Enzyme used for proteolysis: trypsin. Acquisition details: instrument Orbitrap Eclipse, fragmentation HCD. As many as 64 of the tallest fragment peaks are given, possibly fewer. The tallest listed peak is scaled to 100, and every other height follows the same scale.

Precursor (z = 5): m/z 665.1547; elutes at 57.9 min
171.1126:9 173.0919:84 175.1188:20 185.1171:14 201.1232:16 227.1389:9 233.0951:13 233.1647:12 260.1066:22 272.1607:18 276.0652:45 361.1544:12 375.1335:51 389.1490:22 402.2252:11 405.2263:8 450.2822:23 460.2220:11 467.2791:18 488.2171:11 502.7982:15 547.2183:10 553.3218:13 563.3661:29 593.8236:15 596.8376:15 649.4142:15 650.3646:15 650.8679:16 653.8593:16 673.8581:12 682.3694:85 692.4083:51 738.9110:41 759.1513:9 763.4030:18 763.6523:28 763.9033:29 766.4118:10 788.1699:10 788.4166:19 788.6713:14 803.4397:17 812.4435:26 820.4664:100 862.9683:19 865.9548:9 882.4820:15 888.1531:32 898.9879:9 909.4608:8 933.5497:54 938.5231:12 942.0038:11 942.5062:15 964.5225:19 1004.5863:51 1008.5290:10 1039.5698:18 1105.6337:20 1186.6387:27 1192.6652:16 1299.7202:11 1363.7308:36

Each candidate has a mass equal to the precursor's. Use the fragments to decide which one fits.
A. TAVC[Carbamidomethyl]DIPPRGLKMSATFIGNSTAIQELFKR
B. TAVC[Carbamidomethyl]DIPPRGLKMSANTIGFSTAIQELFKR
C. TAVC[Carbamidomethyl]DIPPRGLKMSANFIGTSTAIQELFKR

A
The counts of b and y ions that match are 25 for A, 20 for B and 20 for C.

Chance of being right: 0.99
Peak annotations: 171.1126 internal AV; 173.0919 b2; 175.1188 y1; 260.1066 internal VC[Carbamidomethyl]; 272.1607 b3; 276.0652 internal C[Carbamidomethyl]D; 375.1335 internal VC[Carbamidomethyl]D; 389.1490 internal C[Carbamidomethyl]DI; 402.2252 y6-NH3^2; 450.2822 y3; 467.2791 y7^2; 488.2171 internal VC[Carbamidomethyl]DI; 502.7982 y8^2; 547.2183 b5; 553.3218 y9^2; 563.3661 y4; 596.8376 y10^2; 649.4142 internal PPRGLK; 653.8593 y11^2; 673.8581 y12-NH3^2; 682.3694 y12^2; 692.4083 y5; 738.9110 y13^2; 803.4397 y6-NH3; 812.4435 y14^2; 820.4664 y6; 862.9683 y15^2; 888.1531 y24^3; 933.5497 y7; 942.0038 y17^2; 942.5062 y17^2 M+1; 1004.5863 y8; 1008.5290 b19^2; 1105.6337 y9; 1192.6652 y10; 1363.7308 y12